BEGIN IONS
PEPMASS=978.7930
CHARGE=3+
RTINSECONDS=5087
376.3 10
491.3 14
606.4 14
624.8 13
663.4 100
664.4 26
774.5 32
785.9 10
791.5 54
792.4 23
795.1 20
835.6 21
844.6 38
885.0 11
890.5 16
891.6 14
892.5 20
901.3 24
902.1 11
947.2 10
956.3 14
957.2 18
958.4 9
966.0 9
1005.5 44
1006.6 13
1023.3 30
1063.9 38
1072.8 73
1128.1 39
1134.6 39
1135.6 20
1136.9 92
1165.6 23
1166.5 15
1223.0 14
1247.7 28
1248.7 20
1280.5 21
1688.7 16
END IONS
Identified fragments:
376.3 → y_1 +K(tmt)
491.3 → y_2 +D
606.4 → y_3 +D
663.4 → y_4 +G
791.5 → y_5 +Q
890.5 → y_6 +V
1005.5 → y_7 +D
1134.6 → y_8 +E
1247.7 → y_9 +I
885.0 → y_14 2+
956.3 → b_8
795.1 → b_14 2+
844.6 → b_15 2+ +V
901.3 → b_16 2+ +I
1023.3 → b_18 2+ +ED
1072.8 → b_19 2+ +V
1136.9 → b_20 2+ +Q
1223.0 → b_22 2+ +GD
1280.5 → b_23 2+ +D
774.5 → y_5-NH3
785.9 → b_14-H2O 2+
835.6 → b_15-H2O 2+
664.4 → y_4 13C
792.4 → y_5 13C
1006.6 → y_7 13C
1135.6 → y_8 13C
1248.7 → y_9 13C
Best match: TVQHQDC(cam)SPLSGDYVIEDVQGDDK(tmt) - secure
PTMs: carbamidomethylation on C7 and a TMT 6/10/11-plex tag on K24
Mass error: +0.7 ppm
Explained intensity: 78%
Bonds covered: 12 of 23
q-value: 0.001
Neutral mass: 2933.357 Da

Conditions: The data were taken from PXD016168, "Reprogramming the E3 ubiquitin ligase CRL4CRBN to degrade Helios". The sample was sourced from Homo sapiens. Conditions of this sample: run type: fraction series; strain: Jurkat; material: cells; health: T-cell acute lymphoblastic leukemia cell line; time: 4 hours; tmt channels: vehicle (DMSO) x3, ALV1 1 µM, ALV2 1 µM; fraction: 11. Proteins were digested with trypsin. Setup: Orbitrap Fusion Lumos, CID. Fragment masses are of low resolution, good to about 0.5 m/z.